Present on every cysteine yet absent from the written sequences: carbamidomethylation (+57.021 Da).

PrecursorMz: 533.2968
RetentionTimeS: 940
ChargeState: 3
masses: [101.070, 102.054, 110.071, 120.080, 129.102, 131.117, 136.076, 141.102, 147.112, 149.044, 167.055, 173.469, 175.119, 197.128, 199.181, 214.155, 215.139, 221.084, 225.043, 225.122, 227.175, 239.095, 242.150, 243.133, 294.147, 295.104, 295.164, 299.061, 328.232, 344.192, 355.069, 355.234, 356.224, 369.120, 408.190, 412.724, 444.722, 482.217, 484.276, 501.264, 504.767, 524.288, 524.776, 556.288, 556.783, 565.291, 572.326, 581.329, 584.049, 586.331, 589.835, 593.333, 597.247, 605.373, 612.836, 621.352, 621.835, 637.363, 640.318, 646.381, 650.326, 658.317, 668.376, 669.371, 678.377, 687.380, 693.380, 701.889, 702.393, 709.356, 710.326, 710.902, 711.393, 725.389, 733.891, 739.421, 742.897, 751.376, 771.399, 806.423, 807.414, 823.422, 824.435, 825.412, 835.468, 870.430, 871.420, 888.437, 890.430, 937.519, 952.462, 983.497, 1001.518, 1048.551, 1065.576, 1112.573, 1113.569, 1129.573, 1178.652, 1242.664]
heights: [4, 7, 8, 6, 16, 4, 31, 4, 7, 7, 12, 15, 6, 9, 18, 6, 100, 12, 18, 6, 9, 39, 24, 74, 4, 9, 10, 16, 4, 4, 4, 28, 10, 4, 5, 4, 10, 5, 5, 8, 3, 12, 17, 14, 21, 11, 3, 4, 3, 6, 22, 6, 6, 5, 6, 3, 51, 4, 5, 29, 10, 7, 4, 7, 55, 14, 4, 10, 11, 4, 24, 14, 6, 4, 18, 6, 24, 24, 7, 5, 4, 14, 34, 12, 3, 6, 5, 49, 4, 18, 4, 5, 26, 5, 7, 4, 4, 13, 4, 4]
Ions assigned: 147.112 y1 +K, 294.147 y2 +M[+15.9949], 408.190 y3 +N, 650.326 y4 +K[+114.0429], 751.376 y5 +T, 888.437 y6 +H, 444.722 y6^2, 1001.518 y7 +I, 501.264 y7^2, 1129.573 y8 +Q, 565.291 y8^2, 1242.664 y9 +L, 621.835 y9^2, 678.377 y10^2 +I, 742.897 y11^2 +E, 243.133 b2 +LE, 356.224 b3 +I, 129.102 y1-18, 344.192 y3-64, 586.331 y4-64, 687.380 y5-64, 824.435 y6-64, 870.430 y6-18, 871.420 y6-17, 412.724 y6-64^2, 937.519 y7-64, 983.497 y7-18, 1065.576 y8-64, 556.288 y8-18^2, 556.783 y8-17^2, 589.835 y9-64^2, 612.836 y9-18^2, 646.381 y10-64^2, 669.371 y10-18^2, 710.902 y11-64^2, 733.891 y11-18^2, 225.122 b2-18, 215.139 a2, 199.181 int IL-28, 214.155 int LQ-28, 227.175 int IL, 242.150 int LQ, 355.234 int ILQ, 484.276 int EILQ, 101.070 imm(Q), 102.054 imm(E), 110.071 imm(H)
Proposed peptide: LEILQIHTK[+114.0429]NM[+15.9949]K (very high, 99%)
Elemental formula: C69H120N20O21S
Calculated mass: 1596.8658 Da
Mass error: +1.8 ppm
Explained intensity: 66%
Bonds covered: 11 of 11
Source protein: Transitional endoplasmic reticulum ATPase (Vcp, Q01853)
Protein positions: 378-389
Organism: Mus musculus
Precursor neutral mass: 1596.869 Da

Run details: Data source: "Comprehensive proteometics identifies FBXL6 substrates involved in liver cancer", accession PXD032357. organism=Mus musculus. The study asks how FBXL6 overexpression in hepatocytes drives hepatocellular carcinoma by profiling ubiquitinated proteins. Liver tissues were compared: normal liver, tumour-adjacent tissue and HCC tumours from Fbxl6 LSL;Alb-Cre and Alb-Cre mice, with two replicates per tissue group. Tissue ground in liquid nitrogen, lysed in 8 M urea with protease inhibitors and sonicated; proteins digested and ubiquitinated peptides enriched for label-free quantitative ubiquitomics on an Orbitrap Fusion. Recorded for this sample: material: liver tissue; health: hepatocellular carcinoma. enzyme=trypsin. MS/MS on Orbitrap Fusion, fragmentation by HCD.